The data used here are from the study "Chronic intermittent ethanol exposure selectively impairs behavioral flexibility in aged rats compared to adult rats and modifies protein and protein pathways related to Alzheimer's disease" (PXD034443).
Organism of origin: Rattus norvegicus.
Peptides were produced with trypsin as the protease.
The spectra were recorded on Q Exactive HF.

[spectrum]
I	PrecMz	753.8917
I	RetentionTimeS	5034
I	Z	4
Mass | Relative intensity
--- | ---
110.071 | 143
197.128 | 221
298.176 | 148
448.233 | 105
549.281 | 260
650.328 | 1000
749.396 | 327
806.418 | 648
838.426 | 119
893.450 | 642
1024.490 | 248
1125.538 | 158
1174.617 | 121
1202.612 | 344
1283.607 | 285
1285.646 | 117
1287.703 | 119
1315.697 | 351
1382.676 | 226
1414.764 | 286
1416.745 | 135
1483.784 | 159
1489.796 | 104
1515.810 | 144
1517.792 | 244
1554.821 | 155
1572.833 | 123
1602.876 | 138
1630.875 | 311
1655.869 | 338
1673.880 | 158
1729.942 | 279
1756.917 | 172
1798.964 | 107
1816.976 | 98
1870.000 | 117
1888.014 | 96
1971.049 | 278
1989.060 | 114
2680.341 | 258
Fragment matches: 448.233 [y3 +C[+57.0215]LR], 549.281 [y4 +T], 650.328 [y5 +T], 749.396 [y6 +V], 806.418 [y7 +G], 893.450 [y8 +S], 1024.490 [y9 +M], 1125.538 [y10 +T], 1283.607 [y12 +SA], 1382.676 [y13 +V], 1517.792 [b11], 1630.875 [b12 +L], 1729.942 [b13 +V], 1816.976 [b14 +S], 1888.014 [b15 +A], 1989.060 [b16 +T], 1798.964 [b14-H2O], 1870.000 [b15-H2O], 1971.049 [b16-H2O], 1489.796 [a11], 1602.876 [a12], 110.071 [H immonium]
Peptide candidates: {"[+304.2071]-LTTPTYGDLNHLVSATMSGVTTC[+57.0215]LR": "99%"}
Modifications: a TMTpro tag on the N-terminus and carbamidomethylation on C23 | Monoisotopic mass: 3011.5381 Da | Error: -0.1 ppm | Intensity explained: 63% | Backbone bonds with an ion: 12 of 24 | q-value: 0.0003 | Order taken from the database: L1-H11, C23-R25